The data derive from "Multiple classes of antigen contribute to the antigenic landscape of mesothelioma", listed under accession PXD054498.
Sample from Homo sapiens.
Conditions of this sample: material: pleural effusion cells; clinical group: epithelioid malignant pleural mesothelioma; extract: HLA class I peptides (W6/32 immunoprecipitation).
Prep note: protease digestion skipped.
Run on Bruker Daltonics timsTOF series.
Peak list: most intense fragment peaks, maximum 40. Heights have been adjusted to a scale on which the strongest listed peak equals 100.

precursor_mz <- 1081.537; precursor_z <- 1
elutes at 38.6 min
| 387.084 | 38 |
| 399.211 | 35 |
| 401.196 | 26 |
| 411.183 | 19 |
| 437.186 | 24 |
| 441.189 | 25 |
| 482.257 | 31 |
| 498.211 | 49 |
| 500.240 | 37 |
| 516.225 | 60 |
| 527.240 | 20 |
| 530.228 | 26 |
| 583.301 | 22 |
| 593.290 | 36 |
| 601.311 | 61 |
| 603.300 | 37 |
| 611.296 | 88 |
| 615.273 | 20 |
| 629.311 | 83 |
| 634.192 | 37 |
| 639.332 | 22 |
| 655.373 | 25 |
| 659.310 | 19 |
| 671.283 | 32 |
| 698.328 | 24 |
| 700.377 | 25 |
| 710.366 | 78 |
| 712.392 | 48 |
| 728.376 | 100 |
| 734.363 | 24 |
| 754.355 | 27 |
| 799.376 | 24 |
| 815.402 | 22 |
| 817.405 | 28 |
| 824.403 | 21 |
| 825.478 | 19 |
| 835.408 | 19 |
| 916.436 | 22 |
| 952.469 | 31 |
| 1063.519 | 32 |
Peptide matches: {"EVTEGIVSTF": 0.99}
Molecular formula: C48H76N10O18 | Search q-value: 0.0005 | Organism: Homo sapiens | Stretches of unproven order: V2-G5
Assigned peaks:
y9: 952.469
b5: 516.225
b6: 629.311
b7: 728.376
b8: 815.402
b9: 916.436
y7-H2O: 734.363
y8-H2O: 835.408
b5-H2O: 498.211
b6-H2O: 611.296
b7-H2O: 710.366
a6: 601.311
a7: 700.377
parent-H2O: 1063.519
int. TEGI: 401.196